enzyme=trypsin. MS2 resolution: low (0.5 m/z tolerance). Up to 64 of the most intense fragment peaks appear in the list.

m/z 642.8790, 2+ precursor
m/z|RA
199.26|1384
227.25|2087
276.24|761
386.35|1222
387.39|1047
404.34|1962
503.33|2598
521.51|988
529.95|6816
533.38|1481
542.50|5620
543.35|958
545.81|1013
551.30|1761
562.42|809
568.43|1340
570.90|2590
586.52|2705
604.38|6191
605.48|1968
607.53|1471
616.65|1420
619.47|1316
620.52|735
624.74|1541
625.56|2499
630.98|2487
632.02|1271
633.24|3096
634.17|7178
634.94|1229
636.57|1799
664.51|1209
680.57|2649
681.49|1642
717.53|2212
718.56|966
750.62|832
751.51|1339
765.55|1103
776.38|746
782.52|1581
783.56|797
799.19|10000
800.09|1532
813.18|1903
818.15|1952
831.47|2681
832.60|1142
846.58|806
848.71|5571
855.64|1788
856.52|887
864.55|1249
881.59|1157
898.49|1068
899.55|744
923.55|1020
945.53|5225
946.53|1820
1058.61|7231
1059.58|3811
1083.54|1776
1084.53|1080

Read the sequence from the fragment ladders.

The neutral mass is 1283.743 Da for the 2+ precursor at m/z 642.8790.

y ladder as read from the C-terminus, with water plus a proton (19.018) as the base:
y2 276.24: +257.22 = possibly A + W, or C(+57.02) + P, or E + K/Q, or R + T (order not shown)
y3 404.34: +128.10 = K/Q
y4 503.33: +98.99 = V
y5 604.38: +101.05 = T
y6 717.53: +113.15 = L/I
y7 831.47: +113.94 = N
y8 945.53: +114.06 = N
y9 1058.61: +113.08 = L/I
Intact peptide (MH+) less the final y ion: 226.14 = possibly E + P, or L/I + L/I (order not shown)

b ladder (N-terminus first), start = proton (1.007):
b2 227.25: +226.24 = possibly E + P, or L/I + L/I (order not shown)
b? 568.43: +341.18 = a gap that this step does not resolve
b? 782.52: +214.09 = possibly D + V, or L/I + T (order not shown)
b? 881.59: +99.07 = V
From the last b ion to the whole peptide (MH+ - H2O): 385.15 = a gap that this step does not resolve

From these steps alone: <226.24>LNNLTV(K/Q)<257.22>. I and L are not distinguished.

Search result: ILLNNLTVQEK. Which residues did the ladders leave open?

- IL: calculated 226.168, observed 226.24
- EK: calculated 257.138, observed 257.22
Peptide mass: 1283.745 Da (calculated).

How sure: very strong, 99%
Fragment matches: 199.26 [a2], 227.25 [b2], 276.24 [y2], 404.34 [y3], 503.33 [y4], 529.95 [y9++], 551.30 [b5-NH3], 568.43 [b5], 586.52 [y10++], 604.38 [y5], 605.48 [y5 M+1], 634.17 [precursor-H2O++], 664.51 [b6-NH3], 717.53 [y6], 718.56 [y6 M+1], 765.55 [b7-NH3], 782.52 [b7], 783.56 [b7 M+1], 831.47 [y7], 832.60 [y7 M+1], 864.55 [b8-NH3], 881.59 [b8], 945.53 [y8], 946.53 [y8 M+1], 1058.61 [y9], 1059.58 [y9 M+1]